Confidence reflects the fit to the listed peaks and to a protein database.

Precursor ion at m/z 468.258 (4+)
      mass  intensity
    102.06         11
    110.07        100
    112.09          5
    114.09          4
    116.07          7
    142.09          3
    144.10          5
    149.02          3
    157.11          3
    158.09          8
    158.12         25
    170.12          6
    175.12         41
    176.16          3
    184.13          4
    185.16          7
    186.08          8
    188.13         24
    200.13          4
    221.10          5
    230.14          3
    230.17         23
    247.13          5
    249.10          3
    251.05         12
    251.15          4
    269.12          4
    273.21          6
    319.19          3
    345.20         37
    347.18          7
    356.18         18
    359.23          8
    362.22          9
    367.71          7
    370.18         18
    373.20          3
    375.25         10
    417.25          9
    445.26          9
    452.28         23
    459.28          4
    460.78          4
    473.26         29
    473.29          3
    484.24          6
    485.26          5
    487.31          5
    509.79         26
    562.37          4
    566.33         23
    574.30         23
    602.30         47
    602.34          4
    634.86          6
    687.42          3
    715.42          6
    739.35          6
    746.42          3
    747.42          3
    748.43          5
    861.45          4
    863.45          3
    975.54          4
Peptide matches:
1. (+229.16)-DQEHLDK(+229.16)EIER, confident, 99%
Modifications: a TMT 6/10/11-plex tag on the N-terminus and a TMT 6/10/11-plex tag on K7 | Calculated mass: 1868.9998 Da | Matched intensity: 66% | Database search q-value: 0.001 | Protein match: p53 and DNA damage-regulated protein 1 (Pdrg1, P59048) | Position in protein: 80-90 | Protein's organism: Mus musculus | Precursor neutral mass: 1869.003 Da | Order not shown by the fragments: K7-E8, I9-E10
Annotation:
- H immonium, 110.07
- b(3), 602.30
- y(1), 175.12
- b(1), 345.20
- b(2), 473.26
- y(6)++, 509.79
- y(5)++, 452.28
- whole tag, 230.17
- y(7)++, 566.33
- a(3), 574.30
- b(4)++, 370.18
- E immonium, 102.06
- a(2), 445.26
- y(3), 417.25
- y(1)-NH3, 158.09
- int(LDK(+229.16)E), 715.42
- y(8)++, 634.86
- b(6)++, 484.24
- b(4), 739.35
- int(K(+229.16)E), 487.31
- R-NH3 immonium, 112.09
- b(8)+++, 485.26
- int(HL), 251.15
- int(DK(+229.16)E), 602.34
- int(DK(+229.16)), 473.29
- y(1)-H2O, 157.11

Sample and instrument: The biological source of the sample is Mus musculus. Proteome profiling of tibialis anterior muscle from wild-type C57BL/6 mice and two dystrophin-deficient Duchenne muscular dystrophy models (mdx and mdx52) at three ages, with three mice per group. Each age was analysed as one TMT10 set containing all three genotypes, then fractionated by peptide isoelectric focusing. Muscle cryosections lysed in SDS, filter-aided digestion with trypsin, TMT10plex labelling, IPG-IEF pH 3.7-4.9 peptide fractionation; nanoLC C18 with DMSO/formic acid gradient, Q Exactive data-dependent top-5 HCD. Experimental condition: strain: C57BL/6 background; material: tibialis anterior muscle; health: mixed: healthy and Duchenne muscular dystrophy models; time: 80 weeks of age; multiplexed genotypes: wild type, mdx, mdx52 (3 mice each); fraction: IEF fraction 47. Cleavage enzyme: trypsin. Recorded with HCD fragmentation (instrument: Q Exactive).